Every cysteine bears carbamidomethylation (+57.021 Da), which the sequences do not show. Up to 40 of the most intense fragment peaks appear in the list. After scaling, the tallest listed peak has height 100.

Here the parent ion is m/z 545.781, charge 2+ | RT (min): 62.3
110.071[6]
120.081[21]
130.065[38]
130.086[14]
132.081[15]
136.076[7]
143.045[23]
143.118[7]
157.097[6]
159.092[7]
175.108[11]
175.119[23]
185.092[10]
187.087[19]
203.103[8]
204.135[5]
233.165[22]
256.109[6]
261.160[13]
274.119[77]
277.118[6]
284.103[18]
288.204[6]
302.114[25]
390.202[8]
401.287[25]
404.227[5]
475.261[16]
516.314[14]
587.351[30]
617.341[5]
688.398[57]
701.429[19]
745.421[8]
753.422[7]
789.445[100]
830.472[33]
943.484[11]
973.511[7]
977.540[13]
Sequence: DWTTADLIR
Confidence in the match: secure, 99%
PTMs: none
Monoisotopic mass: 1089.5455 Da
Source protein: Cysteine--tRNA ligase (cysS, A0A857DGE8)
Observed mass: 1089.547 Da
Order taken from the database: D1-W2
Explained peaks: [(159.092, "imm W"), (175.108, "internal TT-CO"), (175.119, "y1"), (185.092, "internal TT-H2O"), (203.103, "internal TT"), (274.119, "a2"), (284.103, "b2-H2O"), (288.204, "y2"), (302.114, "b2"), (401.287, "y3"), (516.314, "y4"), (587.351, "y5"), (688.398, "y6"), (789.445, "y7")]

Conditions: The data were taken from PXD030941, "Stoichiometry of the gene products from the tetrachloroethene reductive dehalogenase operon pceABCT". The specimen is from Dehalobacter restrictus. The protein sample was treated with trypsin for digestion. The instrument in this experiment was Orbitrap Exploris 480; ions were fragmented by HCD.